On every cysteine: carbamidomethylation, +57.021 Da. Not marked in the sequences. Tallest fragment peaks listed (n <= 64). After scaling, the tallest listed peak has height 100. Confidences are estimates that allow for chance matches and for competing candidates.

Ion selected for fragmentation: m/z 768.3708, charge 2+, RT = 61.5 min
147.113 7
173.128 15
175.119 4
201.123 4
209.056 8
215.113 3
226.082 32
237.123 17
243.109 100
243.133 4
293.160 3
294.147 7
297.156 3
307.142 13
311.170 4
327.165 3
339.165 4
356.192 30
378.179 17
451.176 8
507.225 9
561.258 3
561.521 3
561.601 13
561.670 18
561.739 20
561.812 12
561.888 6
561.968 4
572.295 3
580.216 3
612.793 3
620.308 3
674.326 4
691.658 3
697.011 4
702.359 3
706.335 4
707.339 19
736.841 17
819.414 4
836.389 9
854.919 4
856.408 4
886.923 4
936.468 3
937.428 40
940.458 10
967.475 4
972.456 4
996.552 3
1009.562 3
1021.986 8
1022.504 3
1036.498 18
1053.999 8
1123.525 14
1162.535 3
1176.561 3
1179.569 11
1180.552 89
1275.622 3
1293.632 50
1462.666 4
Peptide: NQIGSVTESLQ(deam)ACK
Posterior probability: 70%
Runners-up: NQIGSVTESIQ(deam)ACK (confidence 30%)
The sequence fits with Ile and with Leu.
Peak assignments, taking the likeliest candidate:
ion	m/z
y1	147.113
int. VT-CO	173.128
int. VT	201.123
a2	215.113
b2-NH3	226.082
b2	243.109
int. LQ(deam)	243.133
y2	307.142
b3-NH3	339.165
b3	356.192
y3	378.179
y4	507.225
y5	620.308
y6	707.339
y7	836.389
y8	937.428
y9	1036.498
y10	1123.525
y11-H2O	1162.535
y11	1180.552
y12-H2O	1275.622
y12	1293.632

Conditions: Material from Homo sapiens was analysed. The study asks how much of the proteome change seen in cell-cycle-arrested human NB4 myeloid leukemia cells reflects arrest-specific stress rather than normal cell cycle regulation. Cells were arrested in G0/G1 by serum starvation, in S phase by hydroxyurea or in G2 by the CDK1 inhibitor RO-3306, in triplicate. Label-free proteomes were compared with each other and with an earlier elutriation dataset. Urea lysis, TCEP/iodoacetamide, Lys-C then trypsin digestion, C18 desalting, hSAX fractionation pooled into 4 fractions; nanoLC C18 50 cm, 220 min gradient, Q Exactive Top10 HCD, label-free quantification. The sample: strain: NB4; material: cells; medium: RPMI-1640; method: label-free nanoLC-MS/MS, Q Exactive, Top10 HCD. Fragmented by HCD.